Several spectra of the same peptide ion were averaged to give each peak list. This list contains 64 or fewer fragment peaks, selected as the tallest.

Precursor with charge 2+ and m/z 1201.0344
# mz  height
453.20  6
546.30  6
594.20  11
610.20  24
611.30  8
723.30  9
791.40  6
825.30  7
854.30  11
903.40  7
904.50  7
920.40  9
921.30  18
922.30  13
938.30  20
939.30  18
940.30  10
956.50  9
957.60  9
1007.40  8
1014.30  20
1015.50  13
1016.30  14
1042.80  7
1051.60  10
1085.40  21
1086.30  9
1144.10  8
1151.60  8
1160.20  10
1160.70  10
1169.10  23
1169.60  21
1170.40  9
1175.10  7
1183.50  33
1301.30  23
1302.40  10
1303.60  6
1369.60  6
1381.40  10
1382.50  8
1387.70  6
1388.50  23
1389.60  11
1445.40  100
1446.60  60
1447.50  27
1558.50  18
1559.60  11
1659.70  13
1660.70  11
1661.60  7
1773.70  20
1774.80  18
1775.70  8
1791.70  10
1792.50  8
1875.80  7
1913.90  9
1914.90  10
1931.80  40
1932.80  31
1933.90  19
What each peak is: 723.30 y7, 854.30 y8, 1014.30 y9, 1085.40 y10, 1388.50 y13, 1445.40 y14, 1558.50 y15, 1659.70 y16, 1773.70 y17, 1931.80 y19, 1051.60 y21^2, 1144.10 y23^2, 956.50 b10, 1387.70 b15, 1791.70 b18, 957.60 y19-H2O^2, 453.20 b5-NH3, 825.30 b9-H2O, 1369.60 b15-H2O, 610.20 y6 or b7-H2O, 938.30 y18^2 or b10-H2O, 1086.30 y10+i, 1389.60 y13+i, 1446.60 y14+i, 1559.60 y15+i, 1660.70 y16+i, 1774.80 y17+i, 1792.50 b18+i, 1932.80 y19+i
Candidate: NGQAVGTNTIGSSEAC(cam)MLGGM(ox)AMK (confidence 50%) or NGQAVGTNTIGSSEAC(cam)MLGGMAM(ox)K (confidence 45%)

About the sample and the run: The sample was taken from Escherichia coli. Ion dissociation was performed by CID. Fragment tolerance: 0.5 m/z.